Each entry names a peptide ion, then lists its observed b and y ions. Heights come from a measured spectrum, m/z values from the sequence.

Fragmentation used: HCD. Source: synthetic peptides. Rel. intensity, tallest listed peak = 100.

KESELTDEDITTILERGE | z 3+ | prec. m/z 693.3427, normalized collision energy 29
-----
[148.060,7] <y1>
[205.082,7] <y2>
[258.145,2] <b2>
[345.177,1] <b3>
[358.701,4] <y6(2+)>
[361.183,13] <y3>
[409.224,2] <y7(2+)>
[459.748,2] <y8(2+)>
[466.714,2] <b8(2+)>
[474.219,5] <b4>
[490.226,43] <y4>
[524.227,10] <b9(2+)>
[580.770,5] <b10(2+)>
[587.304,11] <b5>
[603.310,100] <y5>
[631.293,14] <b11(2+)>
[688.351,9] <b6>
[716.394,43] <y6>
[803.378,8] <b7>
[817.441,41] <y7>
[918.489,39] <y8>
[932.421,5] <b8>
[937.473,5] <b16(2+)>
[965.984,2] <b17(2+)>
[1031.573,2] <y9>
[1047.448,50] <b9>
[1146.600,1] <y10>
[1160.532,14] <b10>
[1261.579,3] <b11>
[1362.627,2] <b12>
-----

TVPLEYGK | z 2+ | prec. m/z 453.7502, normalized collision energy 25
-----
[147.113,2] <y1>
[201.123,18] <b2>
[353.692,100] <y6(2+)>
[367.198,5] <y3>
[496.240,6] <y4>
[609.324,6] <y5>
[706.377,78] <y6>
-----

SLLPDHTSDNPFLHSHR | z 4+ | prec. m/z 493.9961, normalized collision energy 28
-----
[175.119,11] <y1>
[201.123,47] <b2>
[268.638,13] <y4(2+)>
[312.178,4] <y2>
[314.207,5] <b3>
[325.180,7] <y5(2+)>
[399.210,18] <y3>
[447.241,15] <y7(2+)>
[483.232,20] <y12(3+)>
[504.262,15] <y8(2+)>
[521.575,9] <y13(3+)>
[536.269,46] <y4>
[553.926,100] <y14(3+)>
[554.602,40] <b15(3+)>
[561.776,2] <y9(2+)>
[591.620,82] <y15(3+)>
[605.292,10] <y10(2+)>
[649.353,32] <y5>
[655.815,18] <y11(2+)>
[724.345,13] <y12(2+)>
[781.858,11] <y13(2+)>
[796.421,7] <y6>
[830.385,6] <y14(2+)>
[893.474,5] <y7>
[1007.517,2] <y8>
[1209.576,1] <y10>
-----

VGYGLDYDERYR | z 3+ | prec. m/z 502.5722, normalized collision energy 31
-----
[157.097,7] <b2>
[175.119,3] <y1>
[247.645,1] <y3(2+)>
[312.167,13] <y4(2+)>
[338.182,1] <y2>
[451.212,21] <y6(2+)>
[494.283,2] <y3>
[508.725,7] <y7(2+)>
[565.267,8] <y8(2+)>
[593.778,52] <y9(2+)>
[623.326,4] <y4>
[675.310,40] <y10(2+)>
[703.820,100] <y11(2+)>
-----

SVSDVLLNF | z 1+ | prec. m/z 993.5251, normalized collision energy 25
-----
[187.108,5] <b2>
[274.140,4] <b3>
[280.129,29] <y2>
[389.167,32] <b4>
[393.213,9] <y3>
[488.235,68] <b5>
[506.297,24] <y4>
[601.319,100] <b6>
[605.366,4] <y5>
[714.403,55] <b7>
[807.425,3] <y7>
[828.446,20] <b8>
-----

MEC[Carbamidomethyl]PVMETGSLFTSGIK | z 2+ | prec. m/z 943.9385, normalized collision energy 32
-----
[147.113,8] <y1>
[260.197,7] <y2>
[261.090,71] <b2>
[317.218,10] <y3>
[404.250,25] <y4>
[421.121,71] <b3>
[505.298,34] <y5>
[617.242,16] <b5>
[652.366,33] <y6>
[733.882,11] <y14(2+)>
[765.451,21] <y7>
[813.897,16] <y15(2+)>
[852.483,15] <y8>
[909.504,50] <y9>
[1010.552,70] <y10>
[1139.594,75] <y11>
[1270.635,100] <y12>
[1369.703,20] <y13>
[1466.756,86] <y14>
[1626.787,5] <y15>
-----

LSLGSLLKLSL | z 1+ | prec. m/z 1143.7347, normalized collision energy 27
-----
[371.229,6] <b4>
[458.261,5] <b5>
[460.313,23] <y4>
[571.345,20] <b6>
[573.397,16] <y5>
[684.429,18] <b7>
[686.481,3] <y6>
[773.513,2] <y7>
[812.524,28] <b8>
[830.535,4] <y8>
[925.608,100] <b9>
[943.619,4] <y9>
[1012.640,39] <b10>
[1030.651,4] <y10>
-----

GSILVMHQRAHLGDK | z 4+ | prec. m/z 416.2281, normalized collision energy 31
-----
[145.061,13] <b2>
[147.113,43] <y1>
[258.145,6] <b3>
[262.140,6] <y2>
[319.161,22] <y3>
[354.525,13] <y9(3+)>
[398.205,20] <y10(3+)>
[398.725,4] <y7(2+)>
[431.228,22] <y11(3+)>
[432.245,16] <y4>
[462.754,17] <y8(2+)>
[468.922,27] <y12(3+)>
[531.284,66] <y9(2+)>
[569.304,4] <y5>
[596.804,100] <y10(2+)>
[640.341,5] <y6>
[646.338,64] <y11(2+)>
[702.880,24] <y12(2+)>
[796.442,5] <y7>
[924.501,9] <y8>
[1061.560,5] <y9>
-----

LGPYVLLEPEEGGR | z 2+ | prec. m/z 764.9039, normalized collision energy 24
-----
[268.166,4] <b3>
[289.162,4] <y3>
[418.204,4] <y4>
[431.229,11] <b4>
[530.297,53] <b5>
[643.381,42] <b6>
[644.300,83] <y6>
[679.851,59] <y12(2+)>
[708.362,12] <y13(2+)>
[756.465,24] <b7>
[773.342,72] <y7>
[885.508,27] <b8>
[886.427,74] <y8>
[999.511,100] <y9>
[1098.579,25] <y10>
[1261.642,5] <y11>
-----

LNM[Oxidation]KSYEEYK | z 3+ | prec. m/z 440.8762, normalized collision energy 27
-----
[147.113,14] <y1>
[228.134,8] <b2>
[310.176,38] <y2>
[366.166,1] <y5(2+)>
[375.170,2] <b3>
[439.219,10] <y3>
[441.705,1] <b7(2+)>
[473.729,7] <y7(2+)>
[506.226,3] <b8(2+)>
[547.247,40] <y8(2+)>
[568.261,18] <y4>
[587.758,3] <b9(2+)>
[590.297,2] <b5>
[604.269,100] <y9(2+)>
[731.325,13] <y5>
[818.357,29] <y6>
[946.452,17] <y7>
-----

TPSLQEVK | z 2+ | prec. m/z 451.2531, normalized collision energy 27
-----
[147.113,7] <y1>
[199.108,14] <b2>
[246.181,13] <y2>
[286.140,2] <b3>
[352.203,1] <y6(2+)>
[375.224,2] <y3>
[400.729,100] <y7(2+)>
[503.282,8] <y4>
[527.282,2] <b5>
[616.366,7] <y5>
[656.325,4] <b6>
[703.398,37] <y6>
[755.393,1] <b7>
[800.451,10] <y7>
-----

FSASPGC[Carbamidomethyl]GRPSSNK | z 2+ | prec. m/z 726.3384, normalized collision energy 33
-----
[147.113,7] <y1>
[235.108,17] <b2>
[261.156,2] <y2>
[306.145,8] <b3>
[393.177,9] <b4>
[453.217,2] <y8(2+)>
[481.727,3] <y9(2+)>
[530.254,75] <y10(2+)>
[532.273,7] <y5>
[573.770,36] <y11(2+)>
[609.288,12] <y12(2+)>
[652.804,14] <y13(2+)>
[745.395,9] <y7>
[905.426,6] <y8>
[920.404,6] <b9>
[962.447,17] <y9>
[1017.457,2] <b10>
[1059.500,100] <y10>
[1146.532,19] <y11>
[1191.521,2] <b12>
[1217.569,11] <y12>
[1304.601,5] <y13>
-----